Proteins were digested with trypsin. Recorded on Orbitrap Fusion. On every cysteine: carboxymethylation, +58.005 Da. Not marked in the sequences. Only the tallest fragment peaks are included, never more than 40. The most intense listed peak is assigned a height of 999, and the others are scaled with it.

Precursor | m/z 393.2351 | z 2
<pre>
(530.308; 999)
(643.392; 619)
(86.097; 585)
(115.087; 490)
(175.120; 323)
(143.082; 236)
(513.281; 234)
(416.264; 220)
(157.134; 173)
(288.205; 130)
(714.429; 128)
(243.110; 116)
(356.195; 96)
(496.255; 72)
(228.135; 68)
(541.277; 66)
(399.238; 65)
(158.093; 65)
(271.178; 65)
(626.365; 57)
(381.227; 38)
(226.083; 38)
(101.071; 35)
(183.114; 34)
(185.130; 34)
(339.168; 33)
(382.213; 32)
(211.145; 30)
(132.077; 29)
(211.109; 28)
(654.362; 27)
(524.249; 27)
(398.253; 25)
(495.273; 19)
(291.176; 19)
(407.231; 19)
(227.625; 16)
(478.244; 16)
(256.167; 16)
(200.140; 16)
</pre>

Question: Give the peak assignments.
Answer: y1 +R = 175.12, y2 +L = 288.21, y3 +Q = 416.26, y4 +N = 530.31, y5 +L = 643.39, y6 +A = 714.43, b2 +AA = 143.08, b3 +L = 256.17, y1-NH3 = 158.09, y2-NH3 = 271.18, y3-H2O = 398.25, y3-NH3 = 399.24, y4-NH3 = 513.28, y5-NH3 = 626.37, a2 = 115.09, internal AL-CO = 157.13, internal AL = 185.13, internal LN-CO = 200.14, internal LN = 228.14, internal NQ = 243.11, internal LNQ = 356.20, imm. L/I = 86.10, imm. Q = 101.07

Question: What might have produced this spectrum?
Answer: AALNQLR - high

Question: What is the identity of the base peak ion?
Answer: The ion observed at m/z 530.308 is y4. It represents the last 4 residues (NQLR), charge 1+.

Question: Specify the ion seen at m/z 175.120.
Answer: The peak at m/z 175.120 comes from y1, that is, the last residue (R), charge 1+.

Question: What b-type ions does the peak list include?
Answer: b2 and b3.